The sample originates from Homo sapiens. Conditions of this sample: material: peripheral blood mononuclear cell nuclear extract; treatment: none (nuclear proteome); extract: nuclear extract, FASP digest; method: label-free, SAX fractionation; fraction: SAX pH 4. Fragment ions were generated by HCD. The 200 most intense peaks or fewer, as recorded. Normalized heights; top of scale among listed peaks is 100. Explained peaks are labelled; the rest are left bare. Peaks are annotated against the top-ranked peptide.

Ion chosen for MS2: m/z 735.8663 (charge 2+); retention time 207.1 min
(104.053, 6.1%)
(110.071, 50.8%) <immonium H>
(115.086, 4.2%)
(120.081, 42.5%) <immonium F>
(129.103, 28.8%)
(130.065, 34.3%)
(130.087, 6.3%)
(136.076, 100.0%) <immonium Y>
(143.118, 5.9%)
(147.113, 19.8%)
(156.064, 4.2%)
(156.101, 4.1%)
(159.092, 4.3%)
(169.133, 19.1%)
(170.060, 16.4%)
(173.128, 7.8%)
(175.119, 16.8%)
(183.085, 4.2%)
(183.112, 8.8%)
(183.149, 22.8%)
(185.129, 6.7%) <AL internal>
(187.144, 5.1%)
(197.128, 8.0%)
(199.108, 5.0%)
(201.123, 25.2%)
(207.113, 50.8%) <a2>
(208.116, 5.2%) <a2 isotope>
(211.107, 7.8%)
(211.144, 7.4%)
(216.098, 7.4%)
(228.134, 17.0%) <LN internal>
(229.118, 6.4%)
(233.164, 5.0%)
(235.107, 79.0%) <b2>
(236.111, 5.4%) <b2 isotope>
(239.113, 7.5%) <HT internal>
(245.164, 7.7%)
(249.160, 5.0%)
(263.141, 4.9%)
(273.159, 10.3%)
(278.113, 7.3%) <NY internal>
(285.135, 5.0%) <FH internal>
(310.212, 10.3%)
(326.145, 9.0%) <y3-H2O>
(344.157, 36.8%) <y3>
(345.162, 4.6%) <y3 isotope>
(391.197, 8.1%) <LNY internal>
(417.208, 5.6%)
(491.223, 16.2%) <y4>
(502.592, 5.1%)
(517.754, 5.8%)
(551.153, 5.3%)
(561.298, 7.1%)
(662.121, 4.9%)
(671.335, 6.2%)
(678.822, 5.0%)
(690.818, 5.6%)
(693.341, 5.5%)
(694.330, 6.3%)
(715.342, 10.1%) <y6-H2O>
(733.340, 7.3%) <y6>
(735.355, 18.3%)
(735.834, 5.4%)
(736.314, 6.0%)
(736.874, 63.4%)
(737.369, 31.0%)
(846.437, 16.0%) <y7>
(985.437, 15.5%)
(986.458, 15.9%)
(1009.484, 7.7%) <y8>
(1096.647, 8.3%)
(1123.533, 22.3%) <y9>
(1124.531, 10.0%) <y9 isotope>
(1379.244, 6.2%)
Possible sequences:
* YALNYLELFHTS | very strong
Modified residues: none; Molecular formula: C70H99N15O20; Calculated monoisotopic mass: 1469.7191 Da; Precursor error: -0.7 ppm; Stretches of unproven order: Y1-A2, E7-L8, H10-S12